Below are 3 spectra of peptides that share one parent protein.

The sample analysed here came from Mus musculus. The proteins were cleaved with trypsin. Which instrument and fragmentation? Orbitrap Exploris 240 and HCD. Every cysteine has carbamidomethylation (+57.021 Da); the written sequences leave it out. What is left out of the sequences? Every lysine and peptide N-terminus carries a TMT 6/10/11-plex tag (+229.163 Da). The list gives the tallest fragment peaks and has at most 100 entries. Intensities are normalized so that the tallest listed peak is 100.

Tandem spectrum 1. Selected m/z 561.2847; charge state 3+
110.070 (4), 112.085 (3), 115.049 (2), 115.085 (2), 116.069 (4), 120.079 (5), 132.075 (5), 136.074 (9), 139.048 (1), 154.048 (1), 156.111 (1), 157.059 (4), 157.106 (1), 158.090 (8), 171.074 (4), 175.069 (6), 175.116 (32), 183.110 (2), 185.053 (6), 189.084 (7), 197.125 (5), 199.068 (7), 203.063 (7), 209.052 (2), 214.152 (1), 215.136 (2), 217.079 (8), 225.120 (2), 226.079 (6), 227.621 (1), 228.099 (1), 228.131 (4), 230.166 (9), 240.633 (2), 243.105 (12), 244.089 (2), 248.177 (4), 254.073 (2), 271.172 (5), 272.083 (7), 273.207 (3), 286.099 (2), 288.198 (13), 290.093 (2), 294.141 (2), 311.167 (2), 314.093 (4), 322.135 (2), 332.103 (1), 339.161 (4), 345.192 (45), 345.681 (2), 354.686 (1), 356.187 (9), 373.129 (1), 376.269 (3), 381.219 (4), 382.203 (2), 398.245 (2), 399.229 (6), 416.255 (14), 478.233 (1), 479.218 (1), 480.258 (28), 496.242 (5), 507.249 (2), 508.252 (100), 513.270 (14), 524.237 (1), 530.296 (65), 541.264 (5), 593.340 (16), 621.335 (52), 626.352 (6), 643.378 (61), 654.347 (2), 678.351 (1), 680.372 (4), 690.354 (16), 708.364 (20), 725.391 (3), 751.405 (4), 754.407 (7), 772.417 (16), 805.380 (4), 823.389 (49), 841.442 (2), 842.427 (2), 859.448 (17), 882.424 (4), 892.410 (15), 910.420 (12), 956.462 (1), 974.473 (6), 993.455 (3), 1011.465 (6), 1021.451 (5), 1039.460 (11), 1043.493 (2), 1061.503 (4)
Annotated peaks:
175.116: y1 +R
288.198: y2 +L
416.255: y3 +Q
530.296: y4 +N
643.378: y5 +L
772.417: y6 +E
859.448: y7 +S
974.473: y8 +D
1061.503: y9 +S
345.192: b1 +D
508.252: b2 +Y
621.335: b3 +L
708.364: b4 +S
823.389: b5 +D
910.420: b6 +S
1039.460: b7 +E
157.106: y1-H2O
158.090: y1-NH3
271.172: y2-NH3
398.245: y3-H2O
399.229: y3-NH3
513.270: y4-NH3
626.352: y5-NH3
754.407: y6-H2O
841.442: y7-H2O
842.427: y7-NH3
956.462: y8-H2O
1043.493: y9-H2O
690.354: b4-H2O
805.380: b5-H2O
892.410: b6-H2O
1021.451: b7-H2O
480.258: a2
593.340: a3
680.372: a4
882.424: a6
1011.465: a7
175.069: int(SD-CO)
185.053: int(SD-H2O)
189.084: int(SE-CO)
199.068: int(SE-H2O)
203.063: int(SD)
217.079: int(SE)
228.131: int(LN)
243.105: int(NQ)
272.083: int(SDS-H2O)
290.093: int(SDS)
314.093: int(DSE-H2O)
332.103: int(DSE)
356.187: int(LNQ)
112.085: R-NH3 immonium
136.074: Y immonium
230.166: whole tag
Proposed sequence: DYLSDSELNQLR - 0.99

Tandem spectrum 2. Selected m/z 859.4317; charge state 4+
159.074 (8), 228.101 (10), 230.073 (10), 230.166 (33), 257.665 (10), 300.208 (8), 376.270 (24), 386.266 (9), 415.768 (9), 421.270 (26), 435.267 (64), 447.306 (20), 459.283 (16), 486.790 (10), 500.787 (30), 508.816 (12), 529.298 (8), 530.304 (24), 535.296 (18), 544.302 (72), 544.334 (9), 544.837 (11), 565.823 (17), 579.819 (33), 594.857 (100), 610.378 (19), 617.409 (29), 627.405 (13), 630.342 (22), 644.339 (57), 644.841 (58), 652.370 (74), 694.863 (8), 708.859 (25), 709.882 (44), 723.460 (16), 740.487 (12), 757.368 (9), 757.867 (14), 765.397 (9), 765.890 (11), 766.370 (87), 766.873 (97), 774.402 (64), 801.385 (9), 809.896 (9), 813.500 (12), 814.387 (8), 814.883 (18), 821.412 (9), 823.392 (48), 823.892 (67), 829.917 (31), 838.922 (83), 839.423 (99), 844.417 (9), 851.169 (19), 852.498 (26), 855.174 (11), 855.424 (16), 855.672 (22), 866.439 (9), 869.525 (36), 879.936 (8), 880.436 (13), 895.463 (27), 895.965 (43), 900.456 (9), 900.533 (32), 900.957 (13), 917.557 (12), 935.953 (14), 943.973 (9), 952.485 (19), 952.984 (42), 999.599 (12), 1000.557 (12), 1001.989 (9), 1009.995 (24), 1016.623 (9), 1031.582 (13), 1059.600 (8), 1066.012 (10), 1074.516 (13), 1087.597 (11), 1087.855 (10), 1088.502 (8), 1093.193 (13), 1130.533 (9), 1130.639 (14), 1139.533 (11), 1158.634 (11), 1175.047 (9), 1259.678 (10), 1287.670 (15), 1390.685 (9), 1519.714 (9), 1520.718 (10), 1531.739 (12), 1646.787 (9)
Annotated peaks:
376.270: y1 +K
447.306: y2 +A
617.409: y4 +GL
415.768: y6(2+) +GR
917.557: y7 +S
459.283: y7(2+)
1016.623: y8 +V
508.816: y8(2+)
544.334: y9(2+) +A
594.857: y10(2+) +T
652.370: y11(2+) +D
709.882: y12(2+) +D
774.402: y13(2+) +E
838.922: y14(2+) +E
895.463: y15(2+) +L
952.485: y16(2+) +N
1009.995: y17(2+) +D
1074.516: y18(2+) +E
386.266: b1 +R
257.665: b2(2+) +Q
627.405: b3 +I
740.487: b4 +L
869.525: b5 +E
435.267: b5(2+)
1000.557: b6 +M
500.787: b6(2+)
1087.597: b7 +S
544.302: b7(2+)
1158.634: b8 +A
579.819: b8(2+)
1287.670: b9 +E
644.339: b9(2+)
708.859: b10(2+) +E
1531.739: b11 +D
766.370: b11(2+)
823.392: b12(2+) +N
879.936: b13(2+) +L
813.500: y6-NH3
900.533: y7-NH3
999.599: y8-NH3
765.397: y13-H2O(2+)
765.890: y13-NH3(2+)
829.917: y14-H2O(2+)
943.973: y16-NH3(2+)
1066.012: y18-NH3(2+)
1130.533: y19-NH3(2+)
610.378: b3-NH3
723.460: b4-NH3
852.498: b5-NH3
535.296: b7-H2O(2+)
757.368: b11-H2O(2+)
757.867: b11-NH3(2+)
814.387: b12-H2O(2+)
814.883: b12-NH3(2+)
1059.600: a7
1130.639: a8
1259.678: a9
855.174: precursor-NH3(4+)
159.074: int(SA)
230.073: int(DN)
230.166: whole tag
544.837: y9(2+) isotope
644.841: b9(2+) isotope
766.873: b11(2+) isotope
823.892: b12(2+) isotope
839.423: y14(2+) isotope
855.424: precursor-NH3(4+) isotope
855.672: precursor-NH3(4+) 2nd isotope
880.436: b13(2+) isotope
895.965: y15(2+) isotope
952.984: y16(2+) isotope
Proposed sequence: RQILEMSAEEDNLEEDDTAVSGRGLAK - 0.99

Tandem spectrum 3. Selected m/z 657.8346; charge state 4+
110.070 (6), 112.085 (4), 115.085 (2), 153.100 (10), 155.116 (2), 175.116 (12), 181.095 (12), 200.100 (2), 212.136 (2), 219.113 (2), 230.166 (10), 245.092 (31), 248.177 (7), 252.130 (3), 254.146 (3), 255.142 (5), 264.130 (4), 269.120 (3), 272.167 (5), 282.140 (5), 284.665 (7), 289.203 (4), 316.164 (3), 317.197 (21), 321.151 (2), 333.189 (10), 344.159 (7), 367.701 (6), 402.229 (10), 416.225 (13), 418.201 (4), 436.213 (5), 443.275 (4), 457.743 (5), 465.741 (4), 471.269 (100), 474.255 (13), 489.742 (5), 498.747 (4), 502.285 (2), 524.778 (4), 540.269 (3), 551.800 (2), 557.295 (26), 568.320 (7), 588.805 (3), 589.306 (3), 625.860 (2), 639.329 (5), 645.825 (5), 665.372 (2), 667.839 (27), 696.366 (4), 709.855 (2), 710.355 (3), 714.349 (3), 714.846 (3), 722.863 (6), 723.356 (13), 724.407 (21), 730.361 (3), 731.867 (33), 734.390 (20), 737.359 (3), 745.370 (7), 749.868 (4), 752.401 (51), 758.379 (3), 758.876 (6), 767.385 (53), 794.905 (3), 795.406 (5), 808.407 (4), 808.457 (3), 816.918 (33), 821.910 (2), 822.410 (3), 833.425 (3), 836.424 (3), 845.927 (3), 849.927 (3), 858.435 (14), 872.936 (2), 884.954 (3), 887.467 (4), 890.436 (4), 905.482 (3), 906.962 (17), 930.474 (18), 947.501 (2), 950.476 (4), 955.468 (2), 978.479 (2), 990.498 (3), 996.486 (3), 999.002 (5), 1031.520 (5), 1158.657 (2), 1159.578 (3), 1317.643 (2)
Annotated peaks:
175.116: y1 +R
272.167: y2 +P
557.295: y5 +PST
947.501: y8 +PHR
474.255: y8(2+)
524.778: y9(2+) +T
588.805: y10(2+) +Q
639.329: y11(2+) +T
667.839: y12(2+) +G
731.867: y13(2+) +Q
767.385: y14(2+) +A
816.918: y15(2+) +V
890.436: y16(2+) +M(ox)
317.197: b1 +S
471.269: b3 +PG
568.320: b4 +P
665.372: b5 +P
752.401: b6 +S
996.486: b8 +PM(ox)
255.142: y2-NH3
540.269: y5-NH3
696.366: y6-NH3
833.425: y7-NH3
930.474: y8-NH3
465.741: y8-NH3(2+)
1031.520: y9-NH3
1159.578: y10-NH3
1317.643: y12-NH3
722.863: y13-H2O(2+)
723.356: y13-NH3(2+)
758.379: y14-H2O(2+)
758.876: y14-NH3(2+)
808.407: y15-NH3(2+)
858.435: y16-CH4SO(2+)
734.390: b6-H2O
978.479: b8-H2O
289.203: a1
443.275: a3
724.407: a6
200.100: int(AQ)
245.092: int(PM(ox))
252.130: int(PGP)
264.130: int(PPS-H2O)
282.140: int(PPS)
344.159: int(PM(ox)V)
436.213: int(PGPPS)
110.070: H immonium
112.085: R-NH3 immonium
230.166: whole tag
589.306: y10(2+) isotope
Proposed sequence: SPGPPSPM(ox)VAQGTQTPHRPSTPR - 0.99

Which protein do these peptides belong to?
Protein bassoon (Bsn, O88737).